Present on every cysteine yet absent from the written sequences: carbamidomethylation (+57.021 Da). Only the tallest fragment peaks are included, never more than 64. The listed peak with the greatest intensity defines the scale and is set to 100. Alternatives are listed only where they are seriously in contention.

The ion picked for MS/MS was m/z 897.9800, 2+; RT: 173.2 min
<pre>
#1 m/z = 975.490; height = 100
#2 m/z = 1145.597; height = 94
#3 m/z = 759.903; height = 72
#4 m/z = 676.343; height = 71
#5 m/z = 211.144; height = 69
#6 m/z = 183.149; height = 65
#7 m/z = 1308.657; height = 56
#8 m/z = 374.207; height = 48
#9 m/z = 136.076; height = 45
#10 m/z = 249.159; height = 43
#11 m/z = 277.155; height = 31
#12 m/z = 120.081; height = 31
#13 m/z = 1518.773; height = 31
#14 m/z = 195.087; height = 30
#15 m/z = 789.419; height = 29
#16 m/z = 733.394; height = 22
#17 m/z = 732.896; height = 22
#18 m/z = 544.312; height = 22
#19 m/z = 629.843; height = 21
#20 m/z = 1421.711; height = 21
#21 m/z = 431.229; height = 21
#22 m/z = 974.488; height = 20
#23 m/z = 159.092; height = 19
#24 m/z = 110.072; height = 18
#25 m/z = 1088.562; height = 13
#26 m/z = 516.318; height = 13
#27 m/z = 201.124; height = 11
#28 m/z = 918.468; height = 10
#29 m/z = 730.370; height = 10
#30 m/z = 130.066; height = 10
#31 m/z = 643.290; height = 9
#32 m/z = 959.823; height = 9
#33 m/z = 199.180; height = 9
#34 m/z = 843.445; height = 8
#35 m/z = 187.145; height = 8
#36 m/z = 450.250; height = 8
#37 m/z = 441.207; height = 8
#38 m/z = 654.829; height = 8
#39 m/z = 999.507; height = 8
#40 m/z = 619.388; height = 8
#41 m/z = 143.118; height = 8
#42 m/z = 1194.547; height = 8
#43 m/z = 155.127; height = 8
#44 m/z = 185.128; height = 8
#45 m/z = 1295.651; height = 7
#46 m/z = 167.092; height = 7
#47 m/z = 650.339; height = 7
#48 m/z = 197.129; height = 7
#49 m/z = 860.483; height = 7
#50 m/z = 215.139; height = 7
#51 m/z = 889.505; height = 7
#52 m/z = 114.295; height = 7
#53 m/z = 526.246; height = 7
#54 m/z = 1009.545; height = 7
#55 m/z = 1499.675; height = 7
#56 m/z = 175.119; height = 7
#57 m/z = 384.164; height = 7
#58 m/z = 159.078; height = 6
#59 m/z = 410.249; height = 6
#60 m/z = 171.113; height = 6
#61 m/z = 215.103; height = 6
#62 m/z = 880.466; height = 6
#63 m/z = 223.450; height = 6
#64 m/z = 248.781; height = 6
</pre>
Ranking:
  LYPLYGLGELPQ(deam)GFAR (confident, 99%)
Mods: deamidation on Q12
Formula: C86H127N19O23
Order not shown by the fragments: L1-Y2, P11-Q12, G13-A15
Peak identities:
imm. F: 120.081
imm. Y: 136.076
GL-CO internal: 143.118
GL internal: 171.113
y1: 175.119
PL-CO internal: 183.149
PL internal: 211.144
a2: 249.159
b2: 277.155
b3: 374.207
PLYG internal: 431.229
y4: 450.250
PLYGL internal: 544.312
y12²⁺: 654.829
y6: 676.343
y14²⁺: 759.903
y7: 789.419
y8: 918.468
y9: 975.490
y10: 1088.562
y11: 1145.597
y12: 1308.657

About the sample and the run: The biological source of the sample is Homo sapiens. Experimental condition: material: formalin-fixed paraffin-embedded tumor tissue; clinical group: diffuse large B-cell lymphoma; mixed: patient tumor and super-SILAC cell line standard; extract: tryptic peptides, strong anion exchange fractionation. Precursors were fragmented using HCD.